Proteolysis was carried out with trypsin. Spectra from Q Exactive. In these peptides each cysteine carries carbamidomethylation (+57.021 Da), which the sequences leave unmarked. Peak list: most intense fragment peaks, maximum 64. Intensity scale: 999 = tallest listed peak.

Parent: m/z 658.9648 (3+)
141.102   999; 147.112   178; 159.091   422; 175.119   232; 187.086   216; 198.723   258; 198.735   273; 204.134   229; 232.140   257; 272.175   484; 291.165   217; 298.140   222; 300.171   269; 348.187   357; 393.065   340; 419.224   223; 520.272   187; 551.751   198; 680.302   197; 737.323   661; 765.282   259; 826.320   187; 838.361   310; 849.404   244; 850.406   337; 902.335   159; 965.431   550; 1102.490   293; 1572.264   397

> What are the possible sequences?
{"IWDTVEEHDIGCTAGSGK": 0.99}

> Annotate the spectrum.
147.112 y1 | 204.134 y2 | 291.165 y3 | 348.187 y4 | 419.224 y5 | 520.272 y6 | 680.302 y7 | 737.323 y8 | 850.406 y9 | 965.431 y10 | 1102.490 y11 | 551.751 y11++ | 838.361 y16++ | 300.171 b2 | 272.175 a2 | 159.091 imm W

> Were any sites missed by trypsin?
Zero missed sites.

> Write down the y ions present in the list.
y1, y2, y3, y4, y5, y6, y7, y8, y9, y10, y11 and y16.

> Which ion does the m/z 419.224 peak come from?
The annotation at m/z 419.224 is y5, which stands for the last 5 residues (AGSGK), charge 1+.

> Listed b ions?
b2.